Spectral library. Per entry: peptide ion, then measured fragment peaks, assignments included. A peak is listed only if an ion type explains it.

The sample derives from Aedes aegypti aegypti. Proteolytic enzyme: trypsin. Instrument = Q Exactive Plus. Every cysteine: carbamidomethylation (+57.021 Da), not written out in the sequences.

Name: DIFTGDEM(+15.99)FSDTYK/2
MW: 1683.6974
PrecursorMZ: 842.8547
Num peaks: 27
120.081 100 immonium F
129.102 17 y1-H2O+
130.086 5 y1-NH3+
136.076 33 immonium Y
147.113 12 y1+
201.123 75 a2+
221.128 20 FT-CO internal
229.118 47 b2+
249.123 18 FT internal
310.176 7 y2+
376.185 17 b3+
411.223 9 y3+
526.252 8 y4+
613.280 15 y5+
655.263 7 y11++
719.796 8 y12-H2O++
760.348 14 y6+
907.381 9 y7+
972.429 7 y8-CH4SO+
1036.425 8 y8+
1144.479 20 y10-CH4SO+
1151.452 8 y9+
1208.476 31 y10+
1245.529 17 y11-CH4SO+
1309.522 22 y11+
1392.594 8 y12-CH4SO+
1456.590 8 y12+
Assignment confidence: firm, 99%

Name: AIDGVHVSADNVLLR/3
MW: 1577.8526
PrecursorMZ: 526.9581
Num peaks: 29
110.072 44 immonium H
157.133 100 a2+
175.119 14 y1+
185.128 17 b2+
209.139 13 VH-CO internal
237.134 17 VH internal
271.174 3 y2-NH3+
288.203 6 y2+
294.155 9 GVH internal
393.224 3 GVHV internal
401.287 17 y3+
409.182 30 DGVH internal
500.357 5 y4+
553.311 3 y10-H2O++
562.313 25 y10++
593.310 2 b6+
614.398 16 y5+
640.357 7 y12++
688.863 3 y13-H2O++
689.359 5 y13-NH3++
697.871 16 y13++
729.427 6 y6+
800.459 9 y7+
869.481 3 y8-H2O+
870.472 4 y8-NH3+
887.492 68 y8+
986.561 38 y9+
1079.507 3 b11+
1123.622 6 y10+
Assignment confidence: firm, 99%

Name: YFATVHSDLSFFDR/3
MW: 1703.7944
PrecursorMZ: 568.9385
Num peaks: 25
110.072 28 immonium H
120.081 36 immonium F
136.076 100 immonium Y
173.092 3 AT internal
175.119 14 y1+
219.112 4 y3++
225.098 3 HS internal
237.134 4 VH internal
283.144 30 a2+
302.151 3 FAT-H2O internal
311.139 4 b2+
320.161 4 FAT internal
409.219 4 ATVH internal
437.212 4 y3+
553.256 9 y9-H2O++
562.261 19 y9++
584.283 4 y4+
671.313 8 y5+
688.833 3 y12-H2O++
689.328 3 y12-NH3++
697.838 8 y12++
784.399 11 y6+
899.423 7 y7+
986.456 26 y8+
1123.517 16 y9+
Assignment confidence: firm, 99%

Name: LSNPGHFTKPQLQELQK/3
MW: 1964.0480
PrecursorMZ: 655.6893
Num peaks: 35
101.071 21 immonium Q
110.072 46 immonium H
129.102 70 y1-H2O+
130.086 28 y1-NH3+
147.113 53 y1+
173.127 22 a2+
201.123 31 b2+
202.082 14 SN internal
226.118 23 PQ internal
257.161 17 y2-H2O+
258.145 20 y2-NH3+
275.170 21 y2+
292.141 22 PGH internal
297.155 16 b3-H2O+
388.255 18 y3+
439.209 13 PGHF internal
492.279 36 y8++
517.298 14 y4+
550.969 79 y14+++
617.992 19 y16+++
645.352 14 y5+
668.349 25 PGHFTK internal
680.383 31 y11++
748.916 29 y12++
753.373 17 b7+
758.442 22 y6+
777.425 23 y13++
789.404 22 b14++
817.440 16 y14-NH3++
825.950 100 y14++
882.970 19 y15++
926.490 22 y16++
983.552 78 y8+
1212.700 20 y10+
1359.746 15 y11+
Assignment confidence: firm, 99%

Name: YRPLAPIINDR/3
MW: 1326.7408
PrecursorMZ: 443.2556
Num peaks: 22
136.075 13 immonium Y
157.133 39 LA-CO internal
175.119 39 y1+
183.149 39 PL-CO internal
185.128 12 LA internal
211.144 13 PL internal
301.177 9 b5++
303.144 16 b2-NH3+
320.172 14 b2+
349.703 15 b6++
364.208 15 y6++
387.159 7 y3-NH3+
404.188 31 y3+
502.312 11 a4+
517.272 95 y4+
530.309 23 b4+
573.347 51 a5+
601.344 100 b5+
630.355 31 y5+
727.407 28 y6+
783.485 11 a7+
811.481 11 b7+
Assignment confidence: firm, 99%